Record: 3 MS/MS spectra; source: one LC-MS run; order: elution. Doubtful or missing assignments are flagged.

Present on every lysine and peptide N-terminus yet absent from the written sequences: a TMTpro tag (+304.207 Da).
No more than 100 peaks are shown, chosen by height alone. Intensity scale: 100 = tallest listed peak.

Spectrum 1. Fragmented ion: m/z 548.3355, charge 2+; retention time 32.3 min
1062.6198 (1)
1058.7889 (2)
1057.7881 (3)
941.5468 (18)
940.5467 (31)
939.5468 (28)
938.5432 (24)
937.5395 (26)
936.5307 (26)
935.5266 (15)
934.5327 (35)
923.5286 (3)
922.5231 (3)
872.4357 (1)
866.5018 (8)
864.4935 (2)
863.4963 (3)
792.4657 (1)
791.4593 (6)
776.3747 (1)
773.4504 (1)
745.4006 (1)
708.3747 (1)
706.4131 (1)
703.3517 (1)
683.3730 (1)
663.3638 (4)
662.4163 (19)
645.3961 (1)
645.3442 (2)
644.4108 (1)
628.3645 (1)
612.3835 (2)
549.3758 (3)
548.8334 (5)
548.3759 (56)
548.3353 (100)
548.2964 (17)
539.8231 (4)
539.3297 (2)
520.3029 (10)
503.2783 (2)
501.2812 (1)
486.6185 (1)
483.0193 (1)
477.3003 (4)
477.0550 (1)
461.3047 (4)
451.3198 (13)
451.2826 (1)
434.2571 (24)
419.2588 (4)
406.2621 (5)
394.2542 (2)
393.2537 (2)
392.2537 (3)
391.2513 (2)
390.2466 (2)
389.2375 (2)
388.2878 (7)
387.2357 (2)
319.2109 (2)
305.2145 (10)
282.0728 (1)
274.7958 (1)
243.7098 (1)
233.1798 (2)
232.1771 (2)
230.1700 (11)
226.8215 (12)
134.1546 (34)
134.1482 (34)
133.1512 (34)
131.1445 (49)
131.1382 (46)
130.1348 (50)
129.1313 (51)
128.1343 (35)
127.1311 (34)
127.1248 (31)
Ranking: unassigned

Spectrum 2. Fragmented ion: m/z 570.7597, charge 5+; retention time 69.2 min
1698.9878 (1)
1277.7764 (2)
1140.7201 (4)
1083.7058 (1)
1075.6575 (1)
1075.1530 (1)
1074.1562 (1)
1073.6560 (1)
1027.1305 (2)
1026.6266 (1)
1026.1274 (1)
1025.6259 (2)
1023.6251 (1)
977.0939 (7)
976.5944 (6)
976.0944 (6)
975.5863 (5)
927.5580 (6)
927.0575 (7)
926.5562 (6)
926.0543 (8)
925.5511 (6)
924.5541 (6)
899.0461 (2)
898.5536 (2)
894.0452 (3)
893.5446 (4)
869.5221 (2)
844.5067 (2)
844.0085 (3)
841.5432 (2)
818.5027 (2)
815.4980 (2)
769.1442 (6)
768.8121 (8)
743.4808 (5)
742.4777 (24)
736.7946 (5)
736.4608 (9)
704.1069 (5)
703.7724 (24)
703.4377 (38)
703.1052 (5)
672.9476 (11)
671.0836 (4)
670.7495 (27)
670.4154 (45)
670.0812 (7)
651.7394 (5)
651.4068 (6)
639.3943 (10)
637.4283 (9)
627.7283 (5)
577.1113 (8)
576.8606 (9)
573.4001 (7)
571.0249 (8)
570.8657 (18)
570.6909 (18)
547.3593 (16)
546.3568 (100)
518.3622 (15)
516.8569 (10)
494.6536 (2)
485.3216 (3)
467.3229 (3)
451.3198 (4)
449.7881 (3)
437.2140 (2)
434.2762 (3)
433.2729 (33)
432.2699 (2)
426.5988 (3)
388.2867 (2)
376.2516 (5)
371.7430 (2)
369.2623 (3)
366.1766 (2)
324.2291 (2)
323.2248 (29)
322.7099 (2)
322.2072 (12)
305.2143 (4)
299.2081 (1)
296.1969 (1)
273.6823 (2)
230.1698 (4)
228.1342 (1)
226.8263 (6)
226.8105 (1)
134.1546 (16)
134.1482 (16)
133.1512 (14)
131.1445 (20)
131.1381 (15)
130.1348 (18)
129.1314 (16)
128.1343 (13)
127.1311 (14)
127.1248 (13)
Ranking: unidentified

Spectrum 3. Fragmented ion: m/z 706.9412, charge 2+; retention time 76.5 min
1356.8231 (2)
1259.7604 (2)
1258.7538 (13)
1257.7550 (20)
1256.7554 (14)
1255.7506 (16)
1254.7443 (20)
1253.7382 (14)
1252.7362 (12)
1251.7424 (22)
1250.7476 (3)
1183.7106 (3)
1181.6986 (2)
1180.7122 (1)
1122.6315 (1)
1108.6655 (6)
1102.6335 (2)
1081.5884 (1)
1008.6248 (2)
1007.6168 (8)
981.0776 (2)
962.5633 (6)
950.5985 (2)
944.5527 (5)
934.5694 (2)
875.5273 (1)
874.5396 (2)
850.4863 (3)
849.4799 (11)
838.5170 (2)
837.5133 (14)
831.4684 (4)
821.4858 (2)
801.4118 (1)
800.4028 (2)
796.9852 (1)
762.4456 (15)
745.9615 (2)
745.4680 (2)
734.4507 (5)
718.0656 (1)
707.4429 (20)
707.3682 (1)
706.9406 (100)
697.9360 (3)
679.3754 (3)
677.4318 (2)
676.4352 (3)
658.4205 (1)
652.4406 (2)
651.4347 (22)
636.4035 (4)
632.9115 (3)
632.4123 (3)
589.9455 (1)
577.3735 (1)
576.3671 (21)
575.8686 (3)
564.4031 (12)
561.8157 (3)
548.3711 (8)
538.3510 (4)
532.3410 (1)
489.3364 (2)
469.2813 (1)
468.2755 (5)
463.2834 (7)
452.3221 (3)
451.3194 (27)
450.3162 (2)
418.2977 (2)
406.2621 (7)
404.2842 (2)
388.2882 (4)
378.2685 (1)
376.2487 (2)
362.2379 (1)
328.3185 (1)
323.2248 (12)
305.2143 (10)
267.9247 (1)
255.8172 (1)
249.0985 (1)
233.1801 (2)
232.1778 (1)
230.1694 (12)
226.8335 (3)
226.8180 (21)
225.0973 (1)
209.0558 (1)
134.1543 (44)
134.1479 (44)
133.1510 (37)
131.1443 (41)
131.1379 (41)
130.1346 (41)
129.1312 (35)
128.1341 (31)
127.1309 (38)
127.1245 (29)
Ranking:
- TGLWSLK, fairly confident, 95%
Fragment annotation: {"127.1245": "reporter ion", "127.1309": "reporter ion", "128.1341": "reporter ion", "129.1312": "reporter ion", "130.1346": "reporter ion", "131.1379": "reporter ion", "131.1443": "reporter ion", "133.1510": "reporter ion", "134.1479": "reporter ion", "134.1543": "reporter ion", "305.2143": "cleaved tag", "378.2685": "a1", "406.2621": "b1", "451.3194": "y1", "452.3221": "y1 M+1", "463.2834": "b2", "548.3711": "a3", "564.4031": "y2", "576.3671": "b3", "577.3735": "b3 M+1", "651.4347": "y3", "652.4406": "y3 M+1", "697.9360": "prec-H2O^2", "706.9406": "prec^2", "707.4429": "prec^2 M+1", "734.4507": "a4", "762.4456": "b4", "821.4858": "a5", "831.4684": "b5-H2O", "837.5133": "y4", "838.5170": "y4 M+1", "849.4799": "b5", "850.4863": "b5 M+1", "934.5694": "a6", "944.5527": "b6-H2O", "950.5985": "y5", "962.5633": "b6", "1007.6168": "y6", "1008.6248": "y6 M+1"}

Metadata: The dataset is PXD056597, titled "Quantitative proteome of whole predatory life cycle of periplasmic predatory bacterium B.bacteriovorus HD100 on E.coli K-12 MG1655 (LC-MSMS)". This one is from Bdellovibrio bacteriovorus HD100. Sample details: strain: HD100 and K-12 MG1655; material: cell pellet; genotype: wild type; medium: Ca/HEPES buffer. Digestion: trypsin. Acquired on Orbitrap Fusion Lumos.